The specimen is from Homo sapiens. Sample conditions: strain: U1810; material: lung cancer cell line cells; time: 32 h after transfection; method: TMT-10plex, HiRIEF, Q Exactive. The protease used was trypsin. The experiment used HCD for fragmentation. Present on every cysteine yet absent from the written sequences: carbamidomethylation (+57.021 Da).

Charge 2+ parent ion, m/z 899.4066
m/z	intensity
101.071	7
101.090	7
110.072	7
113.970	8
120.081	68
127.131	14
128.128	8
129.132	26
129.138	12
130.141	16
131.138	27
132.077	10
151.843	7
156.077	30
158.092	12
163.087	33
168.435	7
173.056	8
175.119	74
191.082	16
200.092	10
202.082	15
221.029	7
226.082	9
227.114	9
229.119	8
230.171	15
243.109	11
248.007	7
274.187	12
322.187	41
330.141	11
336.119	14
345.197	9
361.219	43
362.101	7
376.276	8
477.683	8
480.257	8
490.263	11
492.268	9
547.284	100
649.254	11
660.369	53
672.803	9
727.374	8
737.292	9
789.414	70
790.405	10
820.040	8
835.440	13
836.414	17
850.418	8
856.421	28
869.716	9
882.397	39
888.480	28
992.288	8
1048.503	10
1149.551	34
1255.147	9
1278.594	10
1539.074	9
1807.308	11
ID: (carb)-FSNQETCVEIGESVR
Probability correct: 99%
Close rivals: none found
Chemical formula: C73H116N22O29S | Calculated monoisotopic mass: 1796.7999 Da | Mass error: -0.7 ppm | Matched intensity: 54% | Bonds covered: 12 of 14 | Protein's organism: Homo sapiens
Ion assignments:
175.119 → y1
274.187 → y2
361.219 → y3
490.263 → y4
547.284 → y5
660.369 → y6
789.414 → y7
888.480 → y8
1048.503 → y9
1149.551 → y10
1278.594 → y11
191.082 → b1
649.254 → b5
158.092 → y1-NH3
163.087 → a1
202.082 → internal-SN
229.119 → internal-VE
243.109 → internal-NQ
330.141 → internal-SNQ
101.071 → imm. Q
120.081 → imm. F